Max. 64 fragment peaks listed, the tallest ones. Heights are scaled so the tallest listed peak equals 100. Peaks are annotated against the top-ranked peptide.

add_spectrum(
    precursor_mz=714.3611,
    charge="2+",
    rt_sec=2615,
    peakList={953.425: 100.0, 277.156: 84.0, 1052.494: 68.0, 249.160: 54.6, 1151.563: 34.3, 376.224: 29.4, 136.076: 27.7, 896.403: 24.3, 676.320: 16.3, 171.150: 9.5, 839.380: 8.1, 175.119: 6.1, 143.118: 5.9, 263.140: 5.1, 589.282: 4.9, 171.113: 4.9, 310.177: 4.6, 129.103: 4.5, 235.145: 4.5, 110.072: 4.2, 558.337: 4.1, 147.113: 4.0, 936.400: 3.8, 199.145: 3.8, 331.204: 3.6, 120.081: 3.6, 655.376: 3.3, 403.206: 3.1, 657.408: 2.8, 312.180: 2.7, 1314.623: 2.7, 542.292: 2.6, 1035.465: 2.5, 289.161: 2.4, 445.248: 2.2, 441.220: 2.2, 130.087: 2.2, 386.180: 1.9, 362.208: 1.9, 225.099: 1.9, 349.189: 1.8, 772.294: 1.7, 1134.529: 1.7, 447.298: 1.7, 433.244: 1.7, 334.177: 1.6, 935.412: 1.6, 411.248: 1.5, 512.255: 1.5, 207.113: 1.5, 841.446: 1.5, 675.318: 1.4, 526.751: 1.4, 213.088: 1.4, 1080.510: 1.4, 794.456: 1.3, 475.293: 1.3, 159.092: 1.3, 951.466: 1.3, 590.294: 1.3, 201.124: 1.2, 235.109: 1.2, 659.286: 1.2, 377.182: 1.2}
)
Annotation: 175.119 [y1], 289.161 [y2], 403.206 [y3], 589.282 [y4], 676.320 [y5], 839.380 [y6], 896.403 [y7], 953.425 [y8], 1052.494 [y9], 526.751 [y9 2+], 1151.563 [y10], 1314.623 [y11], 277.156 [b2], 376.224 [b3], 475.293 [b4], 386.180 [y3-NH3], 659.286 [y5-NH3], 935.412 [y8-H2O], 936.400 [y8-NH3], 1035.465 [y9-NH3], 1134.529 [y10-NH3], 249.160 [a2], 447.298 [a4], 171.150 [internal VV-CO], 199.145 [internal VV], 235.145 [internal YV-CO], 263.140 [internal YV], 362.208 [internal YVV], 377.182 [internal VGGY], 136.076 [imm. Y], 159.092 [imm. W]
Match: IYVVGGYSWNNR [confident, 99%]
Modifications: none
Calculated monoisotopic mass: 1426.6993 Da
Observed mass: 1426.708 Da

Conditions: Sample organism: Homo sapiens. The protease here was trypsin. Precursors were fragmented using HCD.